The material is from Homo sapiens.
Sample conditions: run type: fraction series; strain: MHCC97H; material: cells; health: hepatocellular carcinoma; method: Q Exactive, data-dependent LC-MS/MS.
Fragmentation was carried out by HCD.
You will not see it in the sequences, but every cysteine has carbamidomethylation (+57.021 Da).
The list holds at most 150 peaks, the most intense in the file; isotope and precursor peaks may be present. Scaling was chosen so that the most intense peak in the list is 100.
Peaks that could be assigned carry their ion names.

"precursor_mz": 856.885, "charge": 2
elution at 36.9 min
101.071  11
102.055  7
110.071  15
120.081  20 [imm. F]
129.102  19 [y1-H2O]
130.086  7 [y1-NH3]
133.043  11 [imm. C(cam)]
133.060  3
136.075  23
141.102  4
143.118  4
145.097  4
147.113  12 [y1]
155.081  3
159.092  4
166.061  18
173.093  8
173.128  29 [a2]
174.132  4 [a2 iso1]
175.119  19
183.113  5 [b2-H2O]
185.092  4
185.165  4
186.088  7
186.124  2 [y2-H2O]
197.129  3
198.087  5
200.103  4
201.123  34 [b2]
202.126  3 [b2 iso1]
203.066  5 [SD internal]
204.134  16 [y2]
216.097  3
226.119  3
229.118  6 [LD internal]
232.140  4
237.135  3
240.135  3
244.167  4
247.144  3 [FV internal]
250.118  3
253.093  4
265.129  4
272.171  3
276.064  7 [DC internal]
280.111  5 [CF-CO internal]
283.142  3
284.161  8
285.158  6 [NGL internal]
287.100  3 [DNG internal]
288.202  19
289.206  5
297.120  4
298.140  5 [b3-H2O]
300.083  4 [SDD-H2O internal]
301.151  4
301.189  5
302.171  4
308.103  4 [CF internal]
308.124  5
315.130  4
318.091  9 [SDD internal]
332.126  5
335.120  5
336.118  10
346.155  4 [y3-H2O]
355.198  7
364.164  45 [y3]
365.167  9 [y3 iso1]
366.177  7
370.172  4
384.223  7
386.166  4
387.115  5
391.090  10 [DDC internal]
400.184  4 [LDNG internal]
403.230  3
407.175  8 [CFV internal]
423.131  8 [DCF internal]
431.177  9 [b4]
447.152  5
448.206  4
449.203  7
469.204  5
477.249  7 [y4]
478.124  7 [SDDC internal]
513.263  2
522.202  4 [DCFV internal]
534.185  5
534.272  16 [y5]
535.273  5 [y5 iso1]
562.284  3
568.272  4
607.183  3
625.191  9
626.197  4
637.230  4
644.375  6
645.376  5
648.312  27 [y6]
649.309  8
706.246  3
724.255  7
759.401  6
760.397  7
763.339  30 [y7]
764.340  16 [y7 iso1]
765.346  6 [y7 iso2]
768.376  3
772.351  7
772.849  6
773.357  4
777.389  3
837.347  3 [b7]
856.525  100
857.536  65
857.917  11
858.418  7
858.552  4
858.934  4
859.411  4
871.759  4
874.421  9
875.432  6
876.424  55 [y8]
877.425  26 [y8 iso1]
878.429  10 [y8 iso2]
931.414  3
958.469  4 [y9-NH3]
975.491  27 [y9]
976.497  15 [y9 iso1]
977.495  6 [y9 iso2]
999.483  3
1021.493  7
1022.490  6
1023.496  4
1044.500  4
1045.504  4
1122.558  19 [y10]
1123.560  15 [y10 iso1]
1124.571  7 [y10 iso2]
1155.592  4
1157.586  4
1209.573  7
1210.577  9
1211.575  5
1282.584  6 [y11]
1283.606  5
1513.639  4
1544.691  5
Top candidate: ISDDCFVLDNGLCGK
Match confidence: confident
Molecular formula: C71H113N19O26S2
Calculated mass: 1711.7546 Da
Cleavages seen: 12 of 14
From protein: Macrophage-capping protein (CAPG, P40121)
Order not fixed by the main ion series: I1-S2